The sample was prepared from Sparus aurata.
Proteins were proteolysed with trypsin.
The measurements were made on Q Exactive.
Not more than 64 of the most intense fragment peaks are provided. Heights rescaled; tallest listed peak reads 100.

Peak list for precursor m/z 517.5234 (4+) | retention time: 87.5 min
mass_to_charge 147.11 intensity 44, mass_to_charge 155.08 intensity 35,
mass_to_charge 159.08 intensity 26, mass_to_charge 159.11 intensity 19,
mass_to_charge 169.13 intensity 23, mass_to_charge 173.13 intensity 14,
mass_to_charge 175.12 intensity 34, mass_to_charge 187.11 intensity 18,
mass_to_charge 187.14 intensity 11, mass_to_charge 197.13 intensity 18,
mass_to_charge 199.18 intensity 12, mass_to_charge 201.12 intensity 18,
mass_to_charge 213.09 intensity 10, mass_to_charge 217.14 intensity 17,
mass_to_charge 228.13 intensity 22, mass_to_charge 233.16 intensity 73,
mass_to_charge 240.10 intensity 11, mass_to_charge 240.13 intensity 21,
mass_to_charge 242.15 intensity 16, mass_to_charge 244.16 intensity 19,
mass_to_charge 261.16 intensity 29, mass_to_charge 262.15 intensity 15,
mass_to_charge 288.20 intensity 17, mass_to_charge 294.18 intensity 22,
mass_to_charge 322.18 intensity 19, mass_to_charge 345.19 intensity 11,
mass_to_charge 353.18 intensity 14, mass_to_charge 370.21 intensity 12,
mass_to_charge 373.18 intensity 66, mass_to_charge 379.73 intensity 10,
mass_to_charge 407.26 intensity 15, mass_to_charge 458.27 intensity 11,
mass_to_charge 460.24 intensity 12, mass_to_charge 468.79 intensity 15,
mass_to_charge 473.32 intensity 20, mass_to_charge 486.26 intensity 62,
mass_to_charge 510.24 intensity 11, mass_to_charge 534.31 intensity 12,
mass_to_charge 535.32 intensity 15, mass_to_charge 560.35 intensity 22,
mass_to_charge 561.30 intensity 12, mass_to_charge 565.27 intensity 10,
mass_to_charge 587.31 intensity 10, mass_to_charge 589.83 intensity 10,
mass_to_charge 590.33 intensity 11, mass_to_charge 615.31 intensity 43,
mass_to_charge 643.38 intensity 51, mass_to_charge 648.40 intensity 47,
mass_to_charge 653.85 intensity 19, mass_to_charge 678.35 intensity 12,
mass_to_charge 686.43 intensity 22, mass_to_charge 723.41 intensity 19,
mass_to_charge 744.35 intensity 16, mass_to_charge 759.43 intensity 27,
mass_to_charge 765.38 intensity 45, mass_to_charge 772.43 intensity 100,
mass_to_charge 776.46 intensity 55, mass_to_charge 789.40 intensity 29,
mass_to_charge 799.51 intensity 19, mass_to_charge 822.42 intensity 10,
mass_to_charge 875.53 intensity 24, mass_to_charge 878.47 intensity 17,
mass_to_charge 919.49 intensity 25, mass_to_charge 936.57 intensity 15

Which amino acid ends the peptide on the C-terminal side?
Lysine (K)

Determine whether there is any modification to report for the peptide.
No reportable modification.

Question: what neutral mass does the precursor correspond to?
The calculation (m/z − 1.00728) × 4 returns 2066.064 Da.

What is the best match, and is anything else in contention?
RSELEEQQMHLNVGLRK
Posterior probability: 0.99

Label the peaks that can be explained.
b3 373.18 | b4 486.26 | y1 147.11 | b5 615.31 | y6 686.43 | y4 473.32 | y11-NH3 2+ 653.85 | y7 799.51 | b6 744.35 | y8 2+ 468.79 | y8 936.57 | y9 2+ 534.31 | a4 458.27 | a3 345.19 | a5 587.31
Likely interfering peptide: ASVQLQLFK (2+, m/z 517.31): b2 159.08 | y2 294.18 | y3 407.26 | y4 535.32 | y5 648.40 | y6 776.46 | y7 875.53